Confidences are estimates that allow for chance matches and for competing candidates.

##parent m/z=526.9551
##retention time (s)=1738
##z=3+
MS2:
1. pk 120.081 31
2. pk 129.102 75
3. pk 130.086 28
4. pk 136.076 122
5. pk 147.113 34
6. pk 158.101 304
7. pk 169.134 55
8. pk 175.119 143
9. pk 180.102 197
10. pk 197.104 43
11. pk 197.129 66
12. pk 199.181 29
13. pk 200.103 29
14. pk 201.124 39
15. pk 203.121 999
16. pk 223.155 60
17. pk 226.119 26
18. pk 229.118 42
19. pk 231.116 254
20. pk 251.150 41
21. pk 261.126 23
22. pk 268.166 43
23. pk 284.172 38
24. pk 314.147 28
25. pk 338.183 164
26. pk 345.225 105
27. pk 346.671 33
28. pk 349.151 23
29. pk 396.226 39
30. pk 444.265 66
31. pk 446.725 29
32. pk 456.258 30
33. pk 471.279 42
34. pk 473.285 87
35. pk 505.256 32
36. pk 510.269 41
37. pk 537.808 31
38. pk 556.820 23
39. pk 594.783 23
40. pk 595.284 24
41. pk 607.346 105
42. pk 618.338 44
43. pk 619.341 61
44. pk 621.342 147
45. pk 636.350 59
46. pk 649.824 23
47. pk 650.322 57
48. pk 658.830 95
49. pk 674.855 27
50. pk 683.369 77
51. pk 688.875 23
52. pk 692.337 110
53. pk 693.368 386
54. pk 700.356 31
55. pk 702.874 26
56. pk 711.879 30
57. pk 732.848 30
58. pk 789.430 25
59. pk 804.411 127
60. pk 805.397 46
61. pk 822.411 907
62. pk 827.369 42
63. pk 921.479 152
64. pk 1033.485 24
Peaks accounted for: 175.119 (y(1)+ +R) | 338.183 (y(2)+ +Y) | 595.284 (y(4)+ +QE) | 692.337 (y(5)+ +P) | 346.671 (y(5)++) | 537.808 (y(8)++ +LLR) | 619.341 (y(9)++ +Y) | 683.369 (y(10)++ +Q) | 505.256 (b(4)+) | 618.338 (b(5)+ +L) | 444.265 (b(7)++ +LR) | 556.820 (b(9)++ +PQ) | 621.342 (b(10)++ +E) | 702.874 (b(11)++ +Y) | 674.855 (y(10)-NH3++) | 197.104 (b(2)-NH3+) | 136.076 (Y immonium)
First choice: GRQYLLRPQEYR [very strong, 99%]
Explained intensity: 19%
Residues the ladder does not order: G1-R2, L6-R7
Probable second peptide in the scan: MVEGYQGLR (2+), giving 231.116 (b(2)+) | 345.225 (y(3)+) | 473.285 (y(4)+) | 636.350 (y(5)+) | 693.368 (y(6)+) | 822.411 (y(7)+) | 921.479 (y(8)+)

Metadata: Origin (species): Bos taurus. Experimental condition: material: lens cortex (laser capture microdissected). Digestion enzyme: trypsin. Spectra from Q Exactive Plus, fragmentation method HCD.